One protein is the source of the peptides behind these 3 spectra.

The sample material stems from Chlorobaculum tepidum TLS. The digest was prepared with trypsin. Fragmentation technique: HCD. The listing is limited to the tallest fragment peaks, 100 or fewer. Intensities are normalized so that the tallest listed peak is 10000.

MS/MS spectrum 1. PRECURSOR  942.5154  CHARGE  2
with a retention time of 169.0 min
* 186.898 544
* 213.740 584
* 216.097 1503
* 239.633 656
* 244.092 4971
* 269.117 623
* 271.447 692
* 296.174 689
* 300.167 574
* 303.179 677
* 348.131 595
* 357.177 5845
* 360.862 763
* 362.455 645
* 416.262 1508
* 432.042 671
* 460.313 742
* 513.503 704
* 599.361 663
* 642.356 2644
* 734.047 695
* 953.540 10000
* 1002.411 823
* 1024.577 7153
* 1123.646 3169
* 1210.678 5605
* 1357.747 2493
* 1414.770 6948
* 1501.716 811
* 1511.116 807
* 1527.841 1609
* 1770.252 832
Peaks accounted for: 303.179 y3, 416.262 y4, 642.356 y6, 953.540 y9, 1024.577 y10, 1123.646 y11, 1210.678 y12, 1357.747 y13, 1414.770 y14, 1527.841 y15, 244.092 b2, 357.177 b3, 216.097 a2
Possible peptides: {"NELLGFSVAPLTPELAGR": "99%"}

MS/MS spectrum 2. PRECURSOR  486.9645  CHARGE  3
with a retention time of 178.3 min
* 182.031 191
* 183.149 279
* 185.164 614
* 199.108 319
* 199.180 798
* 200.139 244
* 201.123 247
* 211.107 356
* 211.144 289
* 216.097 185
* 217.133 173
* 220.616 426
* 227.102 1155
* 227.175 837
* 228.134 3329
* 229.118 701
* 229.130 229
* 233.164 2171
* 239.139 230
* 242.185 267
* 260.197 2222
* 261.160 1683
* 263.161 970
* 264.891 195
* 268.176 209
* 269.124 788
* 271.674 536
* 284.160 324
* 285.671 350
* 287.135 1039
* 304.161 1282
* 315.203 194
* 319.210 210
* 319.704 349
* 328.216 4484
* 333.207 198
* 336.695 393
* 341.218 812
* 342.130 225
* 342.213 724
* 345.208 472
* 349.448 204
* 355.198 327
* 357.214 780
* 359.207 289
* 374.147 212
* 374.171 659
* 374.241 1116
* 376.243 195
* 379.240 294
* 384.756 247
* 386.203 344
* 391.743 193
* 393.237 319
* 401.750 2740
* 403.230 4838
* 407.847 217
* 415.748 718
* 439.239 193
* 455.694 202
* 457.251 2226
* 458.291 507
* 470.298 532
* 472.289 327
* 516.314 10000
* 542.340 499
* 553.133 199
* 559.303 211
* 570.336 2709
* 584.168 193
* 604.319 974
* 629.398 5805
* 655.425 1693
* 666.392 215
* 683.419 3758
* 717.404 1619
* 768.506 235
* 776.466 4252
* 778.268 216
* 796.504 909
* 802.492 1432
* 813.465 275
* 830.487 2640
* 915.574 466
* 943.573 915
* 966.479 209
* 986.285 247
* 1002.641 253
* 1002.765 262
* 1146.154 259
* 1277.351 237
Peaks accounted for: 304.161 y2, 403.230 y3, 516.314 y4, 629.398 y5, 315.203 y5²⁺, 776.466 y6, 1002.641 y8, 457.251 b4, 229.130 b4²⁺, 570.336 b5, 285.671 b5²⁺, 683.419 b6, 342.213 b6²⁺, 830.487 b7, 415.748 b7²⁺, 943.573 b8, 472.289 b8²⁺, 287.135 y2-NH3, 386.203 y3-NH3, 268.176 b2-NH3, 439.239 b4-H2O, 220.616 b4-NH3²⁺, 666.392 b6-NH3, 333.207 b6-H2O²⁺, 813.465 b7-NH3, 542.340 a5, 655.425 a6, 802.492 a7, 915.574 a8, 199.180 internal-LL-CO, 201.123 internal-DL-CO, 227.175 internal-LL, 229.118 internal-DL, 233.164 internal-LF-CO, 261.160 internal-LF, 374.241 internal-LLF
Possible peptides: {"KRGDLLFLLVER": "99%"}

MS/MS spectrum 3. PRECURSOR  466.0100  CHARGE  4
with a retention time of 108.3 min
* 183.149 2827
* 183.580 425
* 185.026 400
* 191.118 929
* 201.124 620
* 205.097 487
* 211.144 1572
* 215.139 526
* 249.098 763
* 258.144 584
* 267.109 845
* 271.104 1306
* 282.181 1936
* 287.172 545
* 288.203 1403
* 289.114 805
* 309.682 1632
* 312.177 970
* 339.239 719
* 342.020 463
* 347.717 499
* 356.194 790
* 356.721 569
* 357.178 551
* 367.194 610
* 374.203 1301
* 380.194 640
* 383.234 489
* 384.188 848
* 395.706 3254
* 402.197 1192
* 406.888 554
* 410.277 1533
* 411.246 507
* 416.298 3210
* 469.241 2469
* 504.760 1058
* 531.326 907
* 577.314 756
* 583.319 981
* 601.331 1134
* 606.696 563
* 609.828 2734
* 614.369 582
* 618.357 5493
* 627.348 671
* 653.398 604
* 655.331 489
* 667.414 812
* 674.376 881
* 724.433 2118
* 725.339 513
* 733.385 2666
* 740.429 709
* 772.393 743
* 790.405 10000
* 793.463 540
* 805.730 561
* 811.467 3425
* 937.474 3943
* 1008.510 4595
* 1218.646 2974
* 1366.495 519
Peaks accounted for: 288.203 y2, 416.298 y3, 531.326 y4, 618.357 y5, 309.682 y5²⁺, 733.385 y6, 367.194 y6²⁺, 790.405 y7, 395.706 y7²⁺, 937.474 y8, 469.241 y8²⁺, 1008.510 y9, 504.760 y9²⁺, 1218.646 y11, 609.828 y11²⁺, 406.888 y11³⁺, 583.319 y17³⁺, 201.124 b2, 258.144 b3, 402.197 b5, 740.429 b8, 601.331 y5-NH3, 772.393 y7-H2O, 384.188 b5-H2O, 374.203 a5, 183.149 internal-PI-CO, 205.097 internal-FG, 211.144 internal-PI, 282.181 internal-PIA, 289.114 internal-SGSG, 339.239 internal-LKP, 410.277 internal-KPIA
Possible peptides: {"ISGSGLKPIAFGDSDKLR": "99%"}

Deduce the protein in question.
Serine protease (CT1447, Q8KCH4).

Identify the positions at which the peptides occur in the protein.
ISGSGLKPIAFGDSDKLR (180-197), NELLGFSVAPLTPELAGR (412-429), KRGDLLFLLVER (483-494).

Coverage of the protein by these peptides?
Of the 505 residues in the protein, the peptides cover 48, or 10%.